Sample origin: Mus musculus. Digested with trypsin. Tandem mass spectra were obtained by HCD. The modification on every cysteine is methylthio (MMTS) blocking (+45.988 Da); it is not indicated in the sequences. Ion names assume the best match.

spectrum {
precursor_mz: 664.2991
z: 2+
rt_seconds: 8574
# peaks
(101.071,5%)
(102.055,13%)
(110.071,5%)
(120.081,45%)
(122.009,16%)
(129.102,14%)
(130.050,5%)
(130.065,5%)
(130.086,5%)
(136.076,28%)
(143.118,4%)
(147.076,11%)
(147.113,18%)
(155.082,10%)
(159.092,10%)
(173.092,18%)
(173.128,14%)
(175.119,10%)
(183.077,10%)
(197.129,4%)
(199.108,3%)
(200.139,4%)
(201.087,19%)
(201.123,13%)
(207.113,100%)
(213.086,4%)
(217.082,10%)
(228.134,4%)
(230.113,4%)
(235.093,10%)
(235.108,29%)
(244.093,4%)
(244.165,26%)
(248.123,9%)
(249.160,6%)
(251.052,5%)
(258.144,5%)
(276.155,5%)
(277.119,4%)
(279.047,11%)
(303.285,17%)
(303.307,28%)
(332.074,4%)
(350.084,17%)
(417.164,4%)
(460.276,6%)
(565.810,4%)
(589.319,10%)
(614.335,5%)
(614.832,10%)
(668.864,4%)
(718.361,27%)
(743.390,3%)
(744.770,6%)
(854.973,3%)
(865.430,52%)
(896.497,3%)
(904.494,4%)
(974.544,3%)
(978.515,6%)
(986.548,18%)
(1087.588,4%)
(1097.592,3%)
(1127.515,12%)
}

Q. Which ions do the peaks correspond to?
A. 147.113 (y1 +K), 276.155 (y2 +E), 460.276 (y4 +AL), 589.319 (y5 +E), 718.361 (y6 +E), 865.430 (y7 +F), 978.515 (y8 +L), 1127.515 (y9 +C), 201.087 (b2 +EA), 350.084 (b3 +C), 129.102 (y1-H2O), 130.086 (y1-NH3), 258.144 (y2-H2O), 183.077 (b2-H2O), 332.074 (b3-H2O), 102.055 (a1), 173.092 (a2), 120.081 (immonium F)

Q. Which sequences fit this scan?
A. EACLFEEALEK
Assignment confidence: 99%

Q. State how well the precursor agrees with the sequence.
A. Expected m/z 664.2991; deviation +0.1 ppm.